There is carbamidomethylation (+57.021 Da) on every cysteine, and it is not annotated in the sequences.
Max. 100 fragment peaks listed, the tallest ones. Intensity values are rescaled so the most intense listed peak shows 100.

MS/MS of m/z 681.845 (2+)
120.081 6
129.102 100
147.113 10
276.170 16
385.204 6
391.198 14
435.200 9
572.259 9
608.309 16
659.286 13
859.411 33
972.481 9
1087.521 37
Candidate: FKDISLSHCQK, probability 99%
Share of listed intensity explained: 98%
Backbone bonds with an ion: 8 of 10
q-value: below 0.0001
Protein: Arginine--tRNA ligase (argS, Q88CU1)
Position in protein: 233-243
Taxon: Pseudomonas putida
Observed mass: 1361.675 Da
Marked peaks:
- 120.081: imm. F
- 129.102: y1-H2O
- 147.113: y1
- 276.170: b2
- 391.198: b3
- 435.200: y3
- 572.259: y4
- 608.309: y10 2+
- 659.286: y5
- 859.411: y7
- 972.481: y8
- 1087.521: y9

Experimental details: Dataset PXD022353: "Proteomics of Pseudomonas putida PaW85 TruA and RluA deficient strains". The sample was taken from Pseudomonas putida KT2440. Sample conditions: strain: PaW85 (KT2440 isogenic); material: whole cells; genotype: rluA deletion; medium: M9 glucose + casamino acids; time: mid-log phase. Digestion was done with trypsin. Instrument: LTQ Orbitrap XL.